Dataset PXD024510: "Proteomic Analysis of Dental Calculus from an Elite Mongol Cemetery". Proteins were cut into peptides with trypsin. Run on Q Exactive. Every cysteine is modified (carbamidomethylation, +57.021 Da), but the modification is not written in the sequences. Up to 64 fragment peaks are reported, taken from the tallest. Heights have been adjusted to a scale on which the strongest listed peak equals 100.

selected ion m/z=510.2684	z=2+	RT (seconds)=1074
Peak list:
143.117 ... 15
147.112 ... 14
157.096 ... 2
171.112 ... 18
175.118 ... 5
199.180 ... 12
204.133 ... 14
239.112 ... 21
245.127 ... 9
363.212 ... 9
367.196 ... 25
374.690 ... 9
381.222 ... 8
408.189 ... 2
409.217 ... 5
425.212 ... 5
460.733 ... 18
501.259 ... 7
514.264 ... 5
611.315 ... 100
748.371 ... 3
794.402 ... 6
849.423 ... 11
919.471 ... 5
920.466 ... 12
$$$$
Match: VATHPFYGK
Chance of being right: 0.99
Chemical formula: C49H70N12O12
Theoretical neutral mass: 1018.5236 Da
Backbone bonds with an ion: 8 of 8
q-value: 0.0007
Order not shown by the fragments: none
Assignments: a2 at 143.117; y1 at 147.112; b2 at 171.112; y2 at 204.133; TH internal at 239.112; PF internal at 245.127; y3 at 367.196; y6++ at 374.690; a4 at 381.222; PFY internal at 408.189; b4 at 409.217; y7++ at 425.212; y8++ at 460.733; precursor-H2O++ at 501.259; y4 at 514.264; y5 at 611.315; y6 at 748.371; y7 at 849.423